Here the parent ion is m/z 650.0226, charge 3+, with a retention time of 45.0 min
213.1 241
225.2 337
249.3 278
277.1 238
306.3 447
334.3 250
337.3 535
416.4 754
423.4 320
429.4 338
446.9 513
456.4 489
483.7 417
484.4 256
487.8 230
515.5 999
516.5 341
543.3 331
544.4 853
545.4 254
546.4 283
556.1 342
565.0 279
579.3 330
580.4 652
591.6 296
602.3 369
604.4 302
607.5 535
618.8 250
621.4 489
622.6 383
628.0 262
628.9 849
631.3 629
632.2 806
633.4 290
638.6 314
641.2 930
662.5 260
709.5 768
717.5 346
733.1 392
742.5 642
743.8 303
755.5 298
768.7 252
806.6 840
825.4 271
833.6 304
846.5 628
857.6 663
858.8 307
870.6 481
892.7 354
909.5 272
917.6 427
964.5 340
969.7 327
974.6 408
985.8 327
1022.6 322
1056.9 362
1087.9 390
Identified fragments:
- y3+ +LKR, 416.4
- y4+ +V, 515.5
- y6+ +NL, 742.5
- y7+ +D, 857.6
- y8+ +Q, 985.8
- y13++, 733.1
- y14++ +F, 806.6
- b4+, 337.3
- b5+ +F, 484.4
- b6+ +H, 621.4
- b9++ +SLA, 446.9
- b11++ +AQ, 546.4
- b14++ +DNL, 717.5
- y4+ 13C, 516.5
- y7+ 13C, 858.8
Best candidate: GAAHFHSLAAQDNLVLKR - 0.99
Mods: none
Precursor error: +1.1 ppm
Intensity explained: 28%
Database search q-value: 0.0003
From protein: Nebulin-related-anchoring protein (Nrap, Q80XB4)
Residues: 340-357
Organism: Mus musculus
Neutral mass: 1947.046 Da

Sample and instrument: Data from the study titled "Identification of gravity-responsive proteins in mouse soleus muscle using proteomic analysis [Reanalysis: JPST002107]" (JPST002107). Source organism: Mus musculus. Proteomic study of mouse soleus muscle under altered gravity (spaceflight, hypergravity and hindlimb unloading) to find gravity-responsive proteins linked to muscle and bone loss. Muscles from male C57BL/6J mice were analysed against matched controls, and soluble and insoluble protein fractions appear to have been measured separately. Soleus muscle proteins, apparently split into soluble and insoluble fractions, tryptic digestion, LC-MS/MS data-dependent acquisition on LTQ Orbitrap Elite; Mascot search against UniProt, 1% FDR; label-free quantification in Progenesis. The digest was prepared with trypsin. Recorded with CID fragmentation (instrument: LTQ Orbitrap Elite). Low-resolution MS/MS; allow 0.5 m/z on fragment masses.